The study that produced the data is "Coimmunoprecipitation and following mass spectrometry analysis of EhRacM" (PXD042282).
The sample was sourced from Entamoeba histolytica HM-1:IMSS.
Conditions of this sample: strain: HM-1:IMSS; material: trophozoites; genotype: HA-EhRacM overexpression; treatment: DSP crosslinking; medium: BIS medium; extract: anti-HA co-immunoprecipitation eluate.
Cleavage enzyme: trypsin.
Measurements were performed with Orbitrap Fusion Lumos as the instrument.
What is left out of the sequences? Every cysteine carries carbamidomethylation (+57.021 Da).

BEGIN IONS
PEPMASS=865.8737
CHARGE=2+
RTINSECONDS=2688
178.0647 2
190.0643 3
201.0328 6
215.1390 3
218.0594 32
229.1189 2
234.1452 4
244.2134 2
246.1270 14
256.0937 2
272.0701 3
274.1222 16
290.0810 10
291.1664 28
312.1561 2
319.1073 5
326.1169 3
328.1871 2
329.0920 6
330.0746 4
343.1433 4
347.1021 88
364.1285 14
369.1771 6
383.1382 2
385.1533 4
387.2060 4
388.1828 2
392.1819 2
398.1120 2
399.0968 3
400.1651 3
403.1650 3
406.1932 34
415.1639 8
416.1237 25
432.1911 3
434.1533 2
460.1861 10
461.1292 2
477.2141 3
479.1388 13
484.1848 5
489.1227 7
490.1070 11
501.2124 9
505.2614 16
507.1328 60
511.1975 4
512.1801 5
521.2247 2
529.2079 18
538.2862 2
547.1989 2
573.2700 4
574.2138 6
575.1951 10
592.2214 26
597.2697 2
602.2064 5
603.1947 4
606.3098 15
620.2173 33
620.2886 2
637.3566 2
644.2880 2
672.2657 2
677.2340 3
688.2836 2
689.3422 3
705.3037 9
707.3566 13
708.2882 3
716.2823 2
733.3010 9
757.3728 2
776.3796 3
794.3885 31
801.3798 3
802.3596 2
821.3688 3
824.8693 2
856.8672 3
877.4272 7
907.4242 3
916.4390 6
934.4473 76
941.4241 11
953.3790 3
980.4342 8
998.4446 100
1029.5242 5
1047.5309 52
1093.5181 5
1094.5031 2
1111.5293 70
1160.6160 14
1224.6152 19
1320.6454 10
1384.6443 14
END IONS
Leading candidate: CGECIIGM[+15.9949]STTVDGSK
Conf.: 99%
Alternative assignments: none
Molecular formula: C67H115N19O28S3 | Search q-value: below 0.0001 | Species: Entamoeba histolytica | Measured neutral mass: 1729.733 Da | Order not shown by the fragments: C1-G2, S15-K16
Fragment annotation: y2 = 234.15, y3 = 291.17, y4 = 406.19, y5 = 505.26, y6 = 606.31, y7 = 707.36, y8 = 794.39, y9 = 941.42, y10 = 998.44, y11 = 1111.53, y12 = 1224.62, y13 = 1384.64, b2 = 218.06, b3 = 347.10, b4 = 507.13, b5 = 620.22, b6 = 733.30, y4-H2O = 388.18, y7-H2O = 689.34, y8-H2O = 776.38, y9-CH4SO = 877.43, y10-CH4SO = 934.45, y10-H2O = 980.43, y11-CH4SO = 1047.53, y11-H2O = 1093.52, y11-NH3 = 1094.50, y12-CH4SO = 1160.62, y13-CH4SO = 1320.65, b3-H2O = 329.09, b4-H2O = 489.12, b5-H2O = 602.21, a2 = 190.06, a3 = 319.11, a4 = 479.14, a5 = 592.22, a6 = 705.30, parent-H2O++ = 856.87, int. CI-CO = 246.13, int. EC-H2O = 272.07, int. CI = 274.12, int. EC = 290.08, int. ECI-H2O = 385.15, int. CII = 387.21, int. ECI = 403.17, int. GECI = 460.19